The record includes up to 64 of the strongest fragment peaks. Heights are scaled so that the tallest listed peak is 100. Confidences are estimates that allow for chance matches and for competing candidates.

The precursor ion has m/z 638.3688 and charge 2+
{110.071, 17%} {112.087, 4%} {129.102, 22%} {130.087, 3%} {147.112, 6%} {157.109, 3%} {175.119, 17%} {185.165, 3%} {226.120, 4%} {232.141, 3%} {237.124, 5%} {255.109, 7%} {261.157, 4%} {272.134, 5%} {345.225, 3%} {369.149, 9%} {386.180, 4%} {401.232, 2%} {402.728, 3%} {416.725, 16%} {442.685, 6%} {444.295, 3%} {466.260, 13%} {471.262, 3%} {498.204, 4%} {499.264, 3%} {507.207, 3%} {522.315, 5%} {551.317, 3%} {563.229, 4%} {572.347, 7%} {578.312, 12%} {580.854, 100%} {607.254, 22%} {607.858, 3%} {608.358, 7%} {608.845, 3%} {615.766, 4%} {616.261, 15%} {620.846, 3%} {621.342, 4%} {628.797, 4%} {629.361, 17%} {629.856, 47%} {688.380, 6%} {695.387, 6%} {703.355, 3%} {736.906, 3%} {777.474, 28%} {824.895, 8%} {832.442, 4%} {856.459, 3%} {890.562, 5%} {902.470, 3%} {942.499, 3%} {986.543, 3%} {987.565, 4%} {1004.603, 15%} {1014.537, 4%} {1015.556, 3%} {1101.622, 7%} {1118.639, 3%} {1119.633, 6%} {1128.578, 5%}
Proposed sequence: DRNIPVHVIGR - 0.99
Modified residues: none; Elemental formula: C55H94N20O15; Monoisotopic mass: 1274.7208 Da; Share of listed intensity explained: 65%; Cleavages seen: 9 of 10; Protein: Multifunctional fusion protein (murB, B2UPW2); Precursor neutral mass: 1274.723 Da
Labelled peaks: immonium H (110.07) | immonium R-NH3 (112.09) | y1-H2O (157.11) | y1 (175.12) | y2 (232.14) | b2-NH3 (255.11) | b2 (272.13) | y3 (345.23) | b3-NH3 (369.15) | b3 (386.18) | b7++ (416.73) | y4 (444.30) | b8++ (466.26) | b4 (499.26) | b10++ (551.32) | y10-NH3++ (572.35) | b5-H2O (578.31) | y10++ (580.85) | precursor-H2O++ (629.36) | precursor-NH3++ (629.86) | b6 (695.39) | y7 (777.47) | b7 (832.44) | y8 (890.56) | y9-NH3 (987.57) | y9 (1004.60) | b10 (1101.62)

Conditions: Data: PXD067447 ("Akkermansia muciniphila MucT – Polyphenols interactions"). The biological source of the sample is Akkermansia muciniphila ATCC BAA-835. The study examines how the gut bacterium Akkermansia muciniphila MucT adapts at the proteome level to dietary proanthocyanidins, with attention to iron acquisition and xenosiderophore uptake. Cultures were grown in basal medium with cranberry PACs, grape skin PACs, urolithin A or a vehicle control, in triplicate, and harvested after 12 and 21 hours. Experimental condition: strain: MucT (ATCC BAA-835); material: cells; medium: basal medium; treatment: vehicle control; time: 21 h. Proteins were subjected to digestion with trypsin. Instrument = Orbitrap Exploris 480; fragmentation = HCD.